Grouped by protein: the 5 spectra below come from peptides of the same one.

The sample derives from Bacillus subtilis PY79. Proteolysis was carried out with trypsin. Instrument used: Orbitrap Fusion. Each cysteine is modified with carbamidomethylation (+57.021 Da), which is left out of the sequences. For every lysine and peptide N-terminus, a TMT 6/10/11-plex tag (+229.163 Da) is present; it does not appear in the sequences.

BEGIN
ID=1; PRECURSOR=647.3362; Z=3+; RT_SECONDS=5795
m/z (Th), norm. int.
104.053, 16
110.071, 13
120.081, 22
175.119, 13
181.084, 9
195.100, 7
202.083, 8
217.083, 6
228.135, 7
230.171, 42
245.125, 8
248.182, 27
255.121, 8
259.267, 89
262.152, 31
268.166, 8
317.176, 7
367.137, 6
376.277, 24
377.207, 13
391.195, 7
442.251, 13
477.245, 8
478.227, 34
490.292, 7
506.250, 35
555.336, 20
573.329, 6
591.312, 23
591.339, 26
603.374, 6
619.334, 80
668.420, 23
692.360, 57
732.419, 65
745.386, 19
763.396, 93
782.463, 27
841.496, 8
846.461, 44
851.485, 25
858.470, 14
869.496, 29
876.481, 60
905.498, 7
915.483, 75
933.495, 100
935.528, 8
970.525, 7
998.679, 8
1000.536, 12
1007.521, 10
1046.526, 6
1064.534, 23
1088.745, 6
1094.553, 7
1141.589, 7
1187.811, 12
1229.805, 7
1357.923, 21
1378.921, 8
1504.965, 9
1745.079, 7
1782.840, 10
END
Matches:
- M(ox)EILNSMLATLSESR, 0.99
Peak labels:
175.119: y1
262.152: y2
391.195: y3
478.227: y4
591.312: y5
692.360: y6
763.396: y7
876.481: y8
1007.521: y9
1094.553: y10
377.207: b1
506.250: b2
619.334: b3
732.419: b4
846.461: b5
933.495: b6
1064.534: b7
245.125: y2-NH3
745.386: y7-H2O
858.470: y8-H2O
442.251: b2-CH4SO
555.336: b3-CH4SO
668.420: b4-CH4SO
782.463: b5-CH4SO
869.496: b6-CH4SO
915.483: b6-H2O
1000.536: b7-CH4SO
1046.526: b7-H2O
591.339: a3
905.498: a6
202.083: internal NS
217.083: internal SE
228.135: internal LN
104.053: imm(M)
230.171: intact tag

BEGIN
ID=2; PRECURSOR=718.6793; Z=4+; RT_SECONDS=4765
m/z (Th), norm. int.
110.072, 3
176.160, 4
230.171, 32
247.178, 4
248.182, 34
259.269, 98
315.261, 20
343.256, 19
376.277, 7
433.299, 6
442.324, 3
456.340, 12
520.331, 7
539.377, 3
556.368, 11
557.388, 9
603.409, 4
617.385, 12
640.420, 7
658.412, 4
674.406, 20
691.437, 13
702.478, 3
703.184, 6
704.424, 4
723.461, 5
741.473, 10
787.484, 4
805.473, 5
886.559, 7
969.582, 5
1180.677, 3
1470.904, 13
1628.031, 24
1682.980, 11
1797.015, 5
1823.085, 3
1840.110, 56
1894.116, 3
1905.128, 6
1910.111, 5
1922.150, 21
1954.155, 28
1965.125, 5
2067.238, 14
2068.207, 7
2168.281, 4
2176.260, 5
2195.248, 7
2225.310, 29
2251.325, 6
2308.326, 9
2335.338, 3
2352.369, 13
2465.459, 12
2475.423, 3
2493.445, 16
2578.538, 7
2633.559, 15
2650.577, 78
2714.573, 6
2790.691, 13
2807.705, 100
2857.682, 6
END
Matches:
- ILTM(ox)TINPDKIRDVIGPSGK, 0.99
Peak labels:
376.277: y1
433.299: y2
520.331: y3
617.385: y4
674.406: y5
787.484: y6
886.559: y7
1628.031: y11
1840.110: y13
1954.155: y14
2067.238: y15
2168.281: y16
343.256: b1
456.340: b2
557.388: b3
704.424: b4
805.473: b5
2352.369: b17
1823.085: y13-NH3
2251.325: y17-CH4SO
2465.459: y19-CH4SO
539.377: b3-H2O
741.473: b5-CH4SO
1180.677: b9-CH4SO
1922.150: b13-CH4SO
2068.207: b14-NH3
2335.338: b17-NH3
315.261: a1
230.171: intact tag

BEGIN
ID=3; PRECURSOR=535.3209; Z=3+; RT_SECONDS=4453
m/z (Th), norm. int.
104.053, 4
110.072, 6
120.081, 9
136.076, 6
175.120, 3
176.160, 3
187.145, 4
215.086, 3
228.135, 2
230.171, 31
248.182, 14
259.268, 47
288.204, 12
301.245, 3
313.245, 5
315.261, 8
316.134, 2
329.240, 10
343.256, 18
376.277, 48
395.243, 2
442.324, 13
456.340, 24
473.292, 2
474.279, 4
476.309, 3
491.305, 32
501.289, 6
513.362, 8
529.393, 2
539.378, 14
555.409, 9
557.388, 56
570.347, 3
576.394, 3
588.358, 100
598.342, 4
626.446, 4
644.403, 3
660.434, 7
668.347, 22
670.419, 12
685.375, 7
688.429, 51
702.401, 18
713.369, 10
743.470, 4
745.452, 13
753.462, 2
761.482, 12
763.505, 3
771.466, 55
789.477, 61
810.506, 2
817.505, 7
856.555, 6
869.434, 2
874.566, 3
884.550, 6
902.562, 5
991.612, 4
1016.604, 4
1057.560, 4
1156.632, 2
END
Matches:
- ILTMTINPDK, 0.99
Peak labels:
376.277: y1
491.305: y2
588.358: y3
702.401: y4
343.256: b1
456.340: b2
557.388: b3
688.429: b4
789.477: b5
902.562: b6
1016.604: b7
473.292: y2-H2O
474.279: y2-NH3
570.347: y3-H2O
685.375: y4-NH3
539.378: b3-H2O
670.419: b4-H2O
771.466: b5-H2O
884.550: b6-H2O
315.261: a1
529.393: a3
660.434: a4
761.482: a5
874.566: a6
228.135: internal IN
104.053: imm(M)
230.171: intact tag

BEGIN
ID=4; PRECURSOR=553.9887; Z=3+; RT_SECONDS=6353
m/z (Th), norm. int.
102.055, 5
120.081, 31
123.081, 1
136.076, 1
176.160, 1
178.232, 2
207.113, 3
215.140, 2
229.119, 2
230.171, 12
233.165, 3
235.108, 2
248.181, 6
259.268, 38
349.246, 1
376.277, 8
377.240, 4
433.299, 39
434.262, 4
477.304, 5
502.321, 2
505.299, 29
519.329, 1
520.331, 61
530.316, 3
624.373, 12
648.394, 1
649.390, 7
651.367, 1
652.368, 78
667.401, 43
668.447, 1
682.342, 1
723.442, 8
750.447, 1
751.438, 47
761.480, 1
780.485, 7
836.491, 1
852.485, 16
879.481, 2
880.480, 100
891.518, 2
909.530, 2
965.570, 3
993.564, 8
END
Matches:
- FGAFVEIFSGK, 0.99
Peak labels:
376.277: y1
433.299: y2
520.331: y3
667.401: y4
780.485: y5
909.530: y6
377.240: b1
434.262: b2
505.299: b3
652.368: b4
751.438: b5
880.480: b6
993.564: b7
502.321: y3-H2O
649.390: y4-H2O
891.518: y6-H2O
349.246: a1
477.304: a3
624.373: a4
723.442: a5
852.485: a6
965.570: a7
207.113: internal FS-CO
229.119: internal VE
235.108: internal FS
102.055: imm(E)
120.081: imm(F)
230.171: intact tag

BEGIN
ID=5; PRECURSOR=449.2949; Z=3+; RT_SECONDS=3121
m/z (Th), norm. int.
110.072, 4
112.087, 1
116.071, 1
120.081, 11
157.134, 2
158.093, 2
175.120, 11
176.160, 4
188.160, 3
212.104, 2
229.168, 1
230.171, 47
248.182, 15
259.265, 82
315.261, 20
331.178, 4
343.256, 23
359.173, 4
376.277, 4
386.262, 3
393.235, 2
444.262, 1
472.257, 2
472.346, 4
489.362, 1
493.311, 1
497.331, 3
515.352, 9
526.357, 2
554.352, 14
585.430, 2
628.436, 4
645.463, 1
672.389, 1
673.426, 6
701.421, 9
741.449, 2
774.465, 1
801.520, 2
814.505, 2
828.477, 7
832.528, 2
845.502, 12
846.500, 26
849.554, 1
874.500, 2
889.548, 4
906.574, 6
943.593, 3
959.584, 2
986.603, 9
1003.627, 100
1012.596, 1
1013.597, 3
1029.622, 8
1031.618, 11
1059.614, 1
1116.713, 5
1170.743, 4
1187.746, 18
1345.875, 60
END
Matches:
- IPGGFIKR, 0.99
Peak labels:
175.120: y1
645.463: y3
849.554: y5
906.574: y6
1003.627: y7
343.256: b1
497.331: b3
554.352: b4
701.421: b5
814.505: b6
158.093: y1-NH3
515.352: y2-NH3
628.436: y3-NH3
832.528: y5-NH3
889.548: y6-NH3
986.603: y7-NH3
315.261: a1
526.357: a4
673.426: a5
1345.875: p
212.104: internal PGG
359.173: internal PGGF
472.257: internal PGGFI
112.087: imm(R-NH3)
120.081: imm(F)
230.171: intact tag

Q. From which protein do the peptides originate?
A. Polyribonucleotide nucleotidyltransferase (pnp, P50849).

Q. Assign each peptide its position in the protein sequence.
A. IPGGFIKR (73-80), MEILNSMLATLSESR (532-546), ILTMTINPDK (556-565), ILTMTINPDKIRDVIGPSGK (556-575), FGAFVEIFSGK (636-646).

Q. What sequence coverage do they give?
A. 54/705 residues (8%).